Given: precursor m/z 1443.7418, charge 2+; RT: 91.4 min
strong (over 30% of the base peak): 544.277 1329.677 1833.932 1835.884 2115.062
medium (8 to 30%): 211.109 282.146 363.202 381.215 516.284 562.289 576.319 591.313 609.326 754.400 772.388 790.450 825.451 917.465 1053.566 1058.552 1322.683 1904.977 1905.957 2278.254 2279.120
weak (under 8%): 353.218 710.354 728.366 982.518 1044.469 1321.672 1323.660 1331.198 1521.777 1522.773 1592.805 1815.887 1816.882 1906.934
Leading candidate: [+26.0157]-TTPPSVYPLAPGSAAQTNSMVTLGC[+57.0215]LVK
Posterior probability: 40%
Peak labels: 1833.932 = y18, 544.277 = PPSVY internal, 1329.677 = y26^2+, 772.388 = b7, 381.215 = PPSV internal, 591.313 = b6-H2O, 1904.977 = y19, 917.465 = y18^2+, 609.326 = b6, 790.450 = y7, 282.146 = PPS internal, 1053.566 = b10, 576.319 = y5, 211.109 = b2-H2O, 1322.683 = y12, 1522.773 = y14 13C, 1521.777 = y14, 1816.882 = y18-NH3, 982.518 = b9, 1592.805 = y15

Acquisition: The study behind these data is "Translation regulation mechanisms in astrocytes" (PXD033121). Biological source: Mus musculus. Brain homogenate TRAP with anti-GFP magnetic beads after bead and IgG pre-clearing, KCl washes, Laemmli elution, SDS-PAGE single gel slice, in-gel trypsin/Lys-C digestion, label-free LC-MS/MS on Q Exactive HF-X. The proteins underwent trypsin digestion. Fragmented by HCD.